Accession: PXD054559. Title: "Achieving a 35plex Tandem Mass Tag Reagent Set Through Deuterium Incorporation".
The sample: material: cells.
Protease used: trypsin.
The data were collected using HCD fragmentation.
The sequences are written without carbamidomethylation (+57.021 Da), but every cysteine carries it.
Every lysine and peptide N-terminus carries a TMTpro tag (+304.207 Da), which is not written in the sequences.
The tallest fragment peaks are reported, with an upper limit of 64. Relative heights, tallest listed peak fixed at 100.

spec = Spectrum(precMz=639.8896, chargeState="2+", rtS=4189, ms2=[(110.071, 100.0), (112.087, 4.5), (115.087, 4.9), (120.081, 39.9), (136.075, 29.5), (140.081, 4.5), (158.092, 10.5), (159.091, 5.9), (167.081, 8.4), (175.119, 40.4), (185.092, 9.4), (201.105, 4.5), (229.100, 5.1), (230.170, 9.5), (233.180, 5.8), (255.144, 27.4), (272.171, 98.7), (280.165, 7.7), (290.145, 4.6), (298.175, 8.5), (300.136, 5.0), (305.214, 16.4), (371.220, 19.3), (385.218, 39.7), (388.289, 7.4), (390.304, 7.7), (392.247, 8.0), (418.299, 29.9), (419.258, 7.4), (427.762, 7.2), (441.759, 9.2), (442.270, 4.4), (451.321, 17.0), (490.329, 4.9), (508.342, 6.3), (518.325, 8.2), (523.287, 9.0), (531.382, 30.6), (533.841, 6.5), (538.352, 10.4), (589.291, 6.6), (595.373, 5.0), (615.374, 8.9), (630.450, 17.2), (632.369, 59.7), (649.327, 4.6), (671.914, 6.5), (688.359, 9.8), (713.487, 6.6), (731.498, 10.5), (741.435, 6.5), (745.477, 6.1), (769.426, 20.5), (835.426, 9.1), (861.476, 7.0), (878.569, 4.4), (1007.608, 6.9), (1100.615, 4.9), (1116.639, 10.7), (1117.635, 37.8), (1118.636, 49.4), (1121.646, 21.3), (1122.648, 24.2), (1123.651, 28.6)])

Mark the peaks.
{"y1 +R": 175.119, "y2 +P": 272.171, "y5 +TFE": 649.327, "y7 +LV": 861.476, "b1 +L": 418.299, "b2 +L": 531.382, "b3 +V": 630.450, "b4 +T": 731.498, "b5 +F": 878.569, "b6 +E": 1007.608, "y1-NH3": 158.092, "y2-NH3": 255.144, "b4-H2O": 713.487, "a1": 390.304, "immonium R-NH3": 112.087, "immonium F": 120.081, "whole tag": 305.214}

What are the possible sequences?
LLVTFEPR (confidence 0.99)

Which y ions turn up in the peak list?
y1, y2, y5 and y7.

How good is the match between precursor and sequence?
We calculate m/z 639.8907, so the error is -1.7 ppm.

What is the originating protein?
DNA-binding protein SMUBP-2 (IGHMBP2, P38935), residues 63 to 70.